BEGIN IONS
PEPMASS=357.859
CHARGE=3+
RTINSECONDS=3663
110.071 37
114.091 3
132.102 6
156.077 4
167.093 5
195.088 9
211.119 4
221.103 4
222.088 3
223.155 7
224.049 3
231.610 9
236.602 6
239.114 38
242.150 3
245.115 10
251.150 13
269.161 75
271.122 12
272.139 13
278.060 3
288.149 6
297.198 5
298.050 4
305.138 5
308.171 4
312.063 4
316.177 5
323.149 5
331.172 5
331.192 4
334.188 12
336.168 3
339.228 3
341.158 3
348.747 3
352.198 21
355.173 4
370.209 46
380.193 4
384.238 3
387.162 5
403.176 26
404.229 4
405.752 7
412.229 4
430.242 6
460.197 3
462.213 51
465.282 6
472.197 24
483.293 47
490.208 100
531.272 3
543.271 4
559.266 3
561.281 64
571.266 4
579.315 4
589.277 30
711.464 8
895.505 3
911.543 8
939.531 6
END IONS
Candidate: MRDSVLTHL 99%
Formula: C45H78N14O14S
Intensity explained: 75%
Backbone bonds with an ion: 7 of 8
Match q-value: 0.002
Annotated peaks:
132.102: y1
269.161: y2
370.209: y3
483.293: y4
242.150: y4 2+
288.149: b2
403.176: b3
490.208: b4
589.277: b5
114.091: y1-H2O
251.150: y2-H2O
352.198: y3-H2O
465.282: y4-H2O
271.122: b2-NH3
472.197: b4-H2O
236.602: b4-H2O 2+
571.266: b5-H2O
462.213: a4
561.281: a5
211.119: TH-CO internal
221.103: TH-H2O internal
239.114: TH internal
110.071: Imm-H

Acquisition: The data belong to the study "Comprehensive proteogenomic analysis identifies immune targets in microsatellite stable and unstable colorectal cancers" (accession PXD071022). Source organism: Homo sapiens. Sample conditions: material: primary tumor tissue (colon); clinical group: colorectal adenocarcinoma; extract: HLA class I peptides (W6/32 immunoprecipitation). Undigested sample; no protease applied. The experiment used Orbitrap Ascend as its mass spectrometer.